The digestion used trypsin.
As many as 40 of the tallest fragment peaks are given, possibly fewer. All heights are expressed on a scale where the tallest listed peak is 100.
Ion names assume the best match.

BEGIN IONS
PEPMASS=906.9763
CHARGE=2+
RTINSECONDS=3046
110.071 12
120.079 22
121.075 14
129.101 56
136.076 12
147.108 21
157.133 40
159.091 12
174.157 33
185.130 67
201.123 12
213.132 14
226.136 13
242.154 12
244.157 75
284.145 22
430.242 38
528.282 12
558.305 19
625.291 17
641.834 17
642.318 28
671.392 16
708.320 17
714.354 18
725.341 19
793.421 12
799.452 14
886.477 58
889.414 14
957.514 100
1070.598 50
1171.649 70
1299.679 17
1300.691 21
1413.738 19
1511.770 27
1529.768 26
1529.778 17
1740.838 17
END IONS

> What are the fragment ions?
430.242 (y3), 558.305 (y4), 671.392 (y5), 799.452 (y6), 886.477 (y7), 957.514 (y8), 1070.598 (y9), 1171.649 (y10), 1300.691 (y11), 1529.768 (y13), 185.130 (b2), 642.318 (b6), 641.834 (y11-H2O++), 1511.770 (y13-H2O), 625.291 (b6-NH3), 725.341 (b7-H2O), 157.133 (a2), 159.091 (imm(W))

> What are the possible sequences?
{"ALVDNETIASQIQWPK": 0.99}

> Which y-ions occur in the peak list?
y3, y4, y5, y6, y7, y8, y9, y10, y11 and y13.

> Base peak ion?
The ion at m/z 957.514 is y8, corresponding to the last 8 residues (ASQIQWPK), charge 1+.